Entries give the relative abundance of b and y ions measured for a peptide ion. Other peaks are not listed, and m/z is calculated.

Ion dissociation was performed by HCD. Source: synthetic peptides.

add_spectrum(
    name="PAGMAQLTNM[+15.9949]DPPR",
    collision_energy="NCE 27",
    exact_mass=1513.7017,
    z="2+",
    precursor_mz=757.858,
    mz_values=[169.0972, 175.1190, 226.1186, 272.1717, 357.1591, 369.2245, 428.1962, 484.2514, 556.2548, 631.2868, 669.3389, 709.3318, 745.3298, 770.3865, 846.3774, 959.4615, 1087.5200, 1146.4918, 1158.5571, 1289.5977, 1346.6191, 1417.6562],
    intensity_values=[8, 8, 15, 2, 11, 100, 8, 3, 11, 2, 10, 2, 10, 3, 27, 19, 19, 43, 21, 2, 12, 5],
    label=["b2+", "y1+", "b3+", "y2+", "b4+", "y3+", "b5+", "y4+", "b6+", "y5+", "b7+", "y13++", "y6+", "b8+", "y7+", "y8+", "y9+", "b11+", "y10+", "y11+", "y12+", "y13+"]
)

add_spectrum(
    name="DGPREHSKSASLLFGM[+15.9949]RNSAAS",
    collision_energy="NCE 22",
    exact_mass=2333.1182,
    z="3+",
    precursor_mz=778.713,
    mz_values=[106.0499, 177.0870, 454.2227, 533.2573, 576.7733, 633.3153, 689.8573, 692.3110, 714.3510, 752.3356, 763.3915, 778.3985, 791.9023, 809.3571, 865.4200, 956.4254, 1069.5095, 1079.5265],
    intensity_values=[1, 1, 1, 1, 1, 3, 5, 1, 1, 1, 4, 100, 1, 2, 1, 3, 1, 1],
    label=["y1+", "y2+", "b8++", "b10++", "b11++", "b12++", "b13++", "b6+", "y14++", "y7+", "b14++", "y15++", "b15++", "y8+", "b16++", "y9+", "y10+", "b20++"]
)

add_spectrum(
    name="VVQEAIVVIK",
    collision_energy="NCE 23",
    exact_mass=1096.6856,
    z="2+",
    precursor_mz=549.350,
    mz_values=[147.1128, 199.1441, 260.1969, 321.7311, 327.2027, 359.2653, 450.2816, 456.2453, 458.3337, 499.8159, 527.2824, 571.4178, 640.3665, 642.4549, 739.4349, 771.4974, 838.5033, 899.5560, 951.5873, 998.6245],
    intensity_values=[6, 49, 6, 1, 19, 10, 76, 7, 18, 22, 6, 11, 6, 21, 4, 46, 3, 100, 2, 6],
    label=["y1+", "b2+", "y2+", "y6++", "b3+", "y3+", "y8++", "b4+", "y4+", "y9++", "b5+", "y5+", "b6+", "y6+", "b7+", "y7+", "b8+", "y8+", "b9+", "y9+"]
)

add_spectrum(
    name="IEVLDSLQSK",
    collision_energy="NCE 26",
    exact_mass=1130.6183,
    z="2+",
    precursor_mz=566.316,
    mz_values=[147.1128, 234.1448, 243.1339, 342.2024, 362.2034, 395.7189, 445.2531, 455.2864, 475.2875, 509.7744, 562.3195, 570.3134, 657.3454, 677.3464, 770.4294, 790.4305, 889.4989, 1018.5415],
    intensity_values=[2, 5, 100, 27, 5, 2, 5, 3, 3, 2, 13, 2, 1, 40, 1, 52, 99, 22],
    label=["y1+", "y2+", "b2+", "b3+", "y3+", "y7++", "y8++", "b4+", "y4+", "y9++", "y5+", "b5+", "b6+", "y6+", "b7+", "y7+", "y8+", "y9+"]
)

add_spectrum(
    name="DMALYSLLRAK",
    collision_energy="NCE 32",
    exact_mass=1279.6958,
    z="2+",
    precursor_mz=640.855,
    mz_values=[147.1128, 218.1499, 247.0747, 318.1118, 374.2510, 425.7609, 431.1959, 482.3029, 487.3351, 517.8215, 583.3417, 594.2592, 600.4191, 681.2913, 687.4512, 850.5145, 963.5986, 1034.6357, 1063.5604, 1134.5975],
    intensity_values=[3, 4, 72, 100, 9, 8, 14, 11, 13, 12, 4, 2, 13, 1, 65, 99, 33, 26, 3, 2],
    label=["y1+", "y2+", "b2+", "b3+", "y3+", "y7++", "b4+", "y8++", "y4+", "y9++", "y10++", "b5+", "y5+", "b6+", "y6+", "y7+", "y8+", "y9+", "b9+", "b10+"]
)

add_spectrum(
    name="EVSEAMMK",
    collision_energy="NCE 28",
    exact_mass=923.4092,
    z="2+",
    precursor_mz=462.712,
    mz_values=[147.1128, 229.1183, 278.1533, 348.6564, 398.1906, 409.1938, 480.2309, 609.2735, 696.3055, 795.3739],
    intensity_values=[15, 8, 23, 17, 1, 18, 56, 19, 100, 3],
    label=["y1+", "b2+", "y2+", "y6++", "y7++", "y3+", "y4+", "y5+", "y6+", "y7+"]
)

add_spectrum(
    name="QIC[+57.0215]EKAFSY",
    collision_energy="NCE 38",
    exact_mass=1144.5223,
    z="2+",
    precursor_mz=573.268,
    mz_values=[182.0812, 242.1499, 269.1132, 402.1806, 439.2155, 482.7315, 531.2231, 615.3137, 659.3181, 730.3552, 744.3563, 904.3869, 964.4557, 1017.4710],
    intensity_values=[100, 11, 70, 3, 1, 5, 5, 16, 1, 4, 7, 11, 1, 1],
    label=["y1+", "b2+", "y2+", "b3+", "b7++", "b8++", "b4+", "y5+", "b5+", "b6+", "y6+", "y7+", "b8+", "y8+"]
)

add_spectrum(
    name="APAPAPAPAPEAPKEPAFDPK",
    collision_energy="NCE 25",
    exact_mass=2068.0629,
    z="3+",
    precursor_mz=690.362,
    mz_values=[147.1128, 169.0972, 240.1343, 244.1656, 337.1870, 359.1925, 408.2242, 505.2769, 514.7742, 550.2928, 576.3140, 577.2980, 663.3405, 674.3508, 744.4039, 746.8934, 747.3854, 831.4303, 866.9489, 913.4596, 915.4753, 950.9938, 1325.6736],
    intensity_values=[10, 60, 80, 79, 17, 3, 32, 5, 9, 7, 10, 4, 11, 9, 11, 8, 35, 89, 16, 43, 100, 29, 6],
    label=["y1+", "b2+", "b3+", "y2+", "b4+", "y3+", "b5+", "b6+", "y9++", "y10++", "b7+", "y5+", "y12++", "y6+", "b9+", "b16++", "y14++", "y16++", "y17++", "b19++", "y18++", "y19++", "y12+"]
)

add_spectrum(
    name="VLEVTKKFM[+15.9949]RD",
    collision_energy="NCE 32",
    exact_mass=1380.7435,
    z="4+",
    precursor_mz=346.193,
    mz_values=[213.1598, 290.1459, 342.2024, 356.6760, 420.7234, 437.1813, 471.2473, 520.7815, 584.2497, 712.3447, 840.4396, 941.4873],
    intensity_values=[7, 12, 3, 17, 45, 16, 76, 48, 91, 100, 27, 16],
    label=["b2+", "y2+", "b3+", "y5++", "y6++", "y3+", "y7++", "y8++", "y4+", "y5+", "y6+", "y7+"]
)

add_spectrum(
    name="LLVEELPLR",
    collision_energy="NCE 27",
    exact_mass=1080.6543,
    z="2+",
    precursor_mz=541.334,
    mz_values=[175.1190, 227.1754, 288.2030, 326.2438, 378.7162, 385.2558, 428.2504, 455.2864, 484.7924, 498.3398, 584.3290, 627.3824, 697.4131, 756.4250, 794.4658, 855.4935, 968.5775],
    intensity_values=[2, 67, 1, 9, 1, 20, 14, 3, 3, 16, 3, 34, 1, 65, 1, 100, 8],
    label=["y1+", "b2+", "y2+", "b3+", "y6++", "y3+", "y7++", "b4+", "y8++", "y4+", "b5+", "y5+", "b6+", "y6+", "b7+", "y7+", "y8+"]
)